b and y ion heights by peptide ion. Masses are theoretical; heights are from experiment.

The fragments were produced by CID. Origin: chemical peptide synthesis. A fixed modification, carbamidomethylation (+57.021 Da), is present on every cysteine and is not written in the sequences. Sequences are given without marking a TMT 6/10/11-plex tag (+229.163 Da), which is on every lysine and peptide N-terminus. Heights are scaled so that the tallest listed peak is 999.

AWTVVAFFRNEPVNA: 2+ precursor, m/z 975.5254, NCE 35
301.2073	100	b_1
400.2191	70	y_4
473.7407	30	y_8^2
487.2866	200	b_2
547.2749	20	y_9^2
588.3343	290	b_3
632.3276	30	y_11^2
643.3046	110	y_6
654.3767	50	b_9^2
687.4027	500	b_4
711.3982	190	b_10^2
732.3857	30	y_13^2
775.9195	579	b_11^2
786.4711	480	b_5
799.4057	160	y_7
824.4459	230	b_12^2
825.4254	50	y_14^2
857.5082	410	b_6
873.9801	659	b_13^2
931.0015	999	b_14^2
946.4741	330	y_8
1004.5767	210	b_7
1093.5425	350	y_9
1151.6451	100	b_8
1164.5796	539	y_10
1263.6481	509	y_11
1307.7462	40	b_9
1362.7164	270	y_12
1421.7891	30	b_10
1463.7642	220	y_13
1550.8317	190	b_11
1649.8435	170	y_14
1746.9529	30	b_13

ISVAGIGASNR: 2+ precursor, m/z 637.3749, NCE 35
289.1619	20	y_2
343.2543	320	b_1
376.1939	30	y_3
430.2863	270	b_2
447.2310	40	y_4
504.2525	160	y_5
529.3547	250	b_3
600.3918	300	b_4
617.3365	70	y_6
657.4133	330	b_5
674.3580	290	y_7
745.3951	470	y_8
770.4974	330	b_6
827.5188	170	b_7
844.4636	210	y_9
898.5559	180	b_8
931.4955	999	y_10
985.5880	100	b_9
1099.6309	160	b_10

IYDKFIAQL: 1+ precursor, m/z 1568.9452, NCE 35
506.3176	20	b_2
621.3445	180	b_3
948.6080	410	y_6
978.6024	270	b_4
1063.6349	70	y_7
1125.6709	609	b_5
1226.6982	220	y_8
1238.7549	849	b_6
1309.7920	699	b_7
1437.8506	999	b_8

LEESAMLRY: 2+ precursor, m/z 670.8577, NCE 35
327.1756	20	y_5^2
338.1823	70	y_2
343.2543	310	b_1
370.6916	20	y_6^2
435.2129	50	y_7^2
451.2664	120	y_3
472.2969	440	b_2
499.7342	40	y_8^2
580.3207	999	b_8^2
582.3068	150	y_4
601.3395	569	b_3
653.3439	440	y_5
688.3715	130	b_4
740.3760	460	y_6
759.4086	460	b_5
869.4186	380	y_7
890.4491	679	b_6
998.4612	470	y_8
1003.5331	320	b_7
1159.6343	20	b_8

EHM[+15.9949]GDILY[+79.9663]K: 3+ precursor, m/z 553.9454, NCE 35
248.6395	40	b_2^2
322.1572	70	b_3^2
350.6679	40	b_4^2
359.2128	60	b_1
366.6984	519	y_3^2
376.2757	559	y_1
408.1814	999	b_5^2
423.2404	260	y_4^2
464.7234	879	b_6^2
480.7539	30	y_5^2
496.2717	240	b_2
509.2646	60	y_6^2
521.2654	669	b_7^2
582.7823	100	y_7^2
619.3054	789	y_2
643.3071	240	b_3
651.3118	30	y_8^2
700.3286	20	b_4
732.3895	599	y_3
815.3555	160	b_5
845.4735	130	y_4
928.4396	130	b_6
960.5005	20	y_5
1017.5219	20	y_6

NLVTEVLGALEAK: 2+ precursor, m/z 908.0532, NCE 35
344.2131	210	b_1
376.2757	190	y_1
447.3128	380	y_2
457.2972	330	b_2
556.3656	470	b_3
576.3555	290	y_3
657.4133	180	b_4
689.4395	350	y_4
736.4503	10	y_12^2
760.4766	200	y_5
786.4559	629	b_5
817.4981	999	y_6
885.5243	729	b_6
930.5822	579	y_7
998.6083	679	b_7
1029.6505	480	y_8
1055.6299	250	b_8
1126.6670	410	b_9
1158.6931	260	y_9
1239.7510	190	b_10
1259.7408	729	y_10
1358.8092	290	y_11
1368.7936	280	b_11
1439.8307	140	b_12
1471.8933	140	y_12

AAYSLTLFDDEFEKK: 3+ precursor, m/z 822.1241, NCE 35
301.2073	110	b_1
367.2704	250	y_2^2
372.2444	170	b_2
376.2757	170	y_1
431.7917	80	y_3^2
505.3260	400	y_4^2
535.3077	190	b_3
569.8472	999	y_5^2
622.3398	190	b_4
627.3607	809	y_6^2
684.8742	120	y_7^2
733.5336	140	y_2
735.4238	190	b_5
758.4084	240	y_8^2
814.9504	40	y_9^2
836.4716	180	b_6
862.5762	100	y_3
865.4743	210	y_10^2
922.0163	100	y_11^2
949.5556	140	b_7
965.5323	330	y_12^2
1009.6447	100	y_4
1045.0483	240	b_14^2
1047.0640	350	y_13^2
1082.5825	370	y_14^2
1096.6240	120	b_8
1138.6873	60	y_5
1211.6510	380	b_9
1253.7142	70	y_6
1326.6779	380	b_10
1368.7411	70	y_7
1455.7205	100	b_11
1515.8096	70	y_8
1602.7889	20	b_12
1628.8936	30	y_9
1729.9413	20	y_10
1731.8315	80	b_13

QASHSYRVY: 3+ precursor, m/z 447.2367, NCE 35
182.0812	150	y_1
281.1496	30	y_2
300.6606	10	y_4^2
327.1821	380	b_4^2
344.1767	40	y_5^2
358.2288	170	b_1
370.6981	220	b_5^2
412.7061	310	y_6^2
429.2659	410	b_2
437.2507	90	y_3
456.2221	20	y_7^2
491.7407	10	y_8^2
516.2979	639	b_3
530.2803	110	b_7^2
579.8145	160	b_8^2
600.3140	300	y_4
653.3568	20	b_4
687.3461	999	y_5
824.4050	50	y_6

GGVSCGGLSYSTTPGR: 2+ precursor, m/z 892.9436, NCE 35
287.1917	150	b_1
329.1932	500	y_3
344.2131	250	b_2
430.2408	150	y_4
434.7116	50	y_8^2
443.2816	549	b_3
491.2536	50	y_9^2
530.3136	400	b_4
531.2885	300	y_5
548.2751	100	y_11^2
618.3206	400	y_6
628.2904	150	y_12^2
671.8065	100	y_13^2
690.3442	350	b_5
721.3406	250	y_14^2
747.3657	400	b_6
749.8514	200	y_15^2
781.3839	300	y_7
804.3871	649	b_7
868.4159	999	y_8
917.4712	400	b_8
981.5000	400	y_9
1004.5032	400	b_9
1038.5215	250	y_10
1095.5430	649	y_11
1167.5665	350	b_10
1254.5986	350	b_11
1255.5736	450	y_12
1342.6056	949	y_13
1355.6462	300	b_12
1441.6740	100	y_14
1456.6940	799	b_13
1498.6954	200	y_15
1610.7682	400	b_15

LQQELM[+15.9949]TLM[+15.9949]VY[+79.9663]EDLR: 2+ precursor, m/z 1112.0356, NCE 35
343.2543	140	b_1
403.2299	110	y_3
471.3128	270	b_2
511.2067	20	y_7^2
532.2725	100	y_4
599.3714	310	b_3
618.2725	80	y_9^2
728.4140	559	b_4
748.3323	30	y_11^2
775.3022	460	y_5
841.4981	619	b_5
874.3706	460	y_6
876.8828	120	y_13^2
940.9121	80	y_14^2
988.5335	340	b_6
1021.4060	509	y_7
1089.5812	999	b_7
1134.4901	290	y_8
1202.6653	569	b_8
1235.5377	340	y_9
1349.7007	260	b_9
1382.5731	310	y_10
1448.7690	220	b_10
1495.6572	180	y_11
1624.6998	70	y_12
1691.7987	110	b_11
1752.7584	10	y_13
1820.8413	70	b_12
1880.8170	20	y_14
1935.8683	549	b_13